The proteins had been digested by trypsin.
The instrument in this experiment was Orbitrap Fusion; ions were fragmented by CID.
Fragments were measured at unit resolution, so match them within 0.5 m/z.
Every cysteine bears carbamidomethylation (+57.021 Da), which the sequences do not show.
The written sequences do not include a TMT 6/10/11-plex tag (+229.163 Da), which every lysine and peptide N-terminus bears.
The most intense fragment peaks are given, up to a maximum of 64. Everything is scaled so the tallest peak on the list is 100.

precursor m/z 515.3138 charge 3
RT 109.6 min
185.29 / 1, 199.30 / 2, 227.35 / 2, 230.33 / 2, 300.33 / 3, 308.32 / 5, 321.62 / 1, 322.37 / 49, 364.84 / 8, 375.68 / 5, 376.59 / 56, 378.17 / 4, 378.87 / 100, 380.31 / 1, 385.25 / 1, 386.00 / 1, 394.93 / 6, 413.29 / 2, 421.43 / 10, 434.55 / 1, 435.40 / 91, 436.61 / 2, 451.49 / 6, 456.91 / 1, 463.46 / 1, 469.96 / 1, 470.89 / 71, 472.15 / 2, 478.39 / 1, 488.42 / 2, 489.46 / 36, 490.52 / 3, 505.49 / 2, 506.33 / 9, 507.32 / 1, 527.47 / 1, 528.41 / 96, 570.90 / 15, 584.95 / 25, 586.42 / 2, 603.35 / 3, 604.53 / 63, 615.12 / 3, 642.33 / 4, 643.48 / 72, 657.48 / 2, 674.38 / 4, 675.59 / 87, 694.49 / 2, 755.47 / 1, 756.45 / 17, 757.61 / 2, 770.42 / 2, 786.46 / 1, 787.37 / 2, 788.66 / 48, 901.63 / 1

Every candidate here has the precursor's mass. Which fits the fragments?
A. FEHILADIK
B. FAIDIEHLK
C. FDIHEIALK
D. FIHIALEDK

The answer is A. Counting the matched b and y ions gives 17 for A, 7 for B, 6 for C and 4 for D.

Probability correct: 0.99
Assignments:
376.59 → y1 +K
489.46 → y2 +I
604.53 → y3 +D
675.59 → y4 +A
788.66 → y5 +L
394.93 → y5++
451.49 → y6++ +I
506.33 → b2 +FE
643.48 → b3 +H
322.37 → b3++
756.45 → b4 +I
378.87 → b4++
435.40 → b5++ +L
470.89 → b6++ +A
528.41 → b7++ +D
488.42 → b2-H2O
490.52 → y2 isotope
507.32 → b2 isotope
757.61 → b4 isotope